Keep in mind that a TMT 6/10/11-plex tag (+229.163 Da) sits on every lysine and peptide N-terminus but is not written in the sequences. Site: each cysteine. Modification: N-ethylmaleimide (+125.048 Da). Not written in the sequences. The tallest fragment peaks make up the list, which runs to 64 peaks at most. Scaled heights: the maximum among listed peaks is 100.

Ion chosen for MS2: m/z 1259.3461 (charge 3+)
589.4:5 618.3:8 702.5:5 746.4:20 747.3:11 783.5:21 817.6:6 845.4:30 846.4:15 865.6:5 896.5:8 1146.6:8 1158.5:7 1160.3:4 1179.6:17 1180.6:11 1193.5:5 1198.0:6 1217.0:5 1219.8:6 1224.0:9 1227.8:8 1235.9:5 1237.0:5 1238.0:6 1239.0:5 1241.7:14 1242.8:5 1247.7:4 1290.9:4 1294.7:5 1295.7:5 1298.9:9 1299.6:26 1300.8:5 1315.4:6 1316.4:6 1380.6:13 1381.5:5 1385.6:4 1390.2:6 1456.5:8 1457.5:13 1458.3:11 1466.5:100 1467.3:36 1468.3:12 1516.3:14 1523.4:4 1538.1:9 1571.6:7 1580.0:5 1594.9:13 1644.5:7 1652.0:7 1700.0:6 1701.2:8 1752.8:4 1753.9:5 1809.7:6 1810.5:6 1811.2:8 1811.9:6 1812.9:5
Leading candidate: MQEQVPGFTPGLAILQVGDRDDSNLYINVK
Certainty: high, 99%
Calculated mass: 3775.0020 Da; Cleavages seen: 14 of 29; From protein: C-1-tetrahydrofolate synthase, cytoplasmic (Mthfd1, Q922D8); Location: 27-56; Taxon: Mus musculus; Order taken from the database: M1-Q2, P6-F8, P10-L15, Q16-D19, R20-D21, S23-L25, N28-V29
Annotation: 1466.5 -> y25++, 845.4 -> b5, 1299.6 -> b22++, 783.5 -> y11++, 746.4 -> b4, 1179.6 -> y8, 846.4 -> b5 isotope, 1241.7 -> b21++, 1516.3 -> y26++, 1457.5 -> y25-H2O++, 1380.6 -> y23-H2O++ or y23-NH3++, 747.3 -> b4 isotope, 1180.6 -> y8 isotope, 1538.1 -> b26++, 1701.2 -> b29++, 1456.5 -> b25++, 618.3 -> b3, 1146.6 -> b8, 1644.5 -> y28++, 1811.9 -> b15, 865.6 -> y5, 589.4 -> y3, 1580.0 -> y27++, 702.5 -> y4, 1812.9 -> b15 isotope, 1294.7 -> y9, 1247.7 -> b9

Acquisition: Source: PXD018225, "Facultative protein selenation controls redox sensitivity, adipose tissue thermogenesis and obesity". The sample was taken from Mus musculus. For digestion, trypsin was used. Precursors were fragmented using CID; instrument: LTQ Orbitrap Velos. Fragments were measured at unit resolution, so match them within 0.5 m/z.